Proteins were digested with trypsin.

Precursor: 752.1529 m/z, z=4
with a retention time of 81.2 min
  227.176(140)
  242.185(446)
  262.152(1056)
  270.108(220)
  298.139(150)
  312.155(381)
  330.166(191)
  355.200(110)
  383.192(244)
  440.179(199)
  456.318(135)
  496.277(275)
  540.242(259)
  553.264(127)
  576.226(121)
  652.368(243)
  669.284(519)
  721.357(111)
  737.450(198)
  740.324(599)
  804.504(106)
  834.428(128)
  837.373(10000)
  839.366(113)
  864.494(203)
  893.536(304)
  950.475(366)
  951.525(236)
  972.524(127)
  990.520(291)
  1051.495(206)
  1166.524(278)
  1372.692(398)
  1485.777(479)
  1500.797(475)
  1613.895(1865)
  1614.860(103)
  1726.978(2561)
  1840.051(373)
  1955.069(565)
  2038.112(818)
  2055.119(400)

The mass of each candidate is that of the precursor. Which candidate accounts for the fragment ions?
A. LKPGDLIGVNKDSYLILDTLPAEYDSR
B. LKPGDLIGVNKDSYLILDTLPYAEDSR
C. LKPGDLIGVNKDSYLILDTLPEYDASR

The peptide is LKPGDLIGVNKDSYLILDTLPAEYDSR (A). Per candidate, the matched b and y ions number 17 for A, 15 for B and 15 for C.

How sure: 99%
Peak assignments: 227.176 = internal LI, 242.185 = b(2), 262.152 = y(2), 270.108 = internal PGD, 298.139 = internal PAE, 312.155 = internal LDT-H2O, 330.166 = internal LDT, 383.192 = internal PGDL, 496.277 = internal PGDLI, 540.242 = y(4), 576.226 = internal PAEYD, 652.368 = b(18)(3+), 669.284 = y(5), 737.450 = b(7), 740.324 = y(6), 837.373 = y(7), 893.536 = b(9), 950.475 = y(8), 1051.495 = y(9), 1166.524 = y(10), 1500.797 = b(14), 1613.895 = b(15), 1726.978 = b(16), 1840.051 = b(17), 1955.069 = b(18), 2038.112 = b(19)-H2O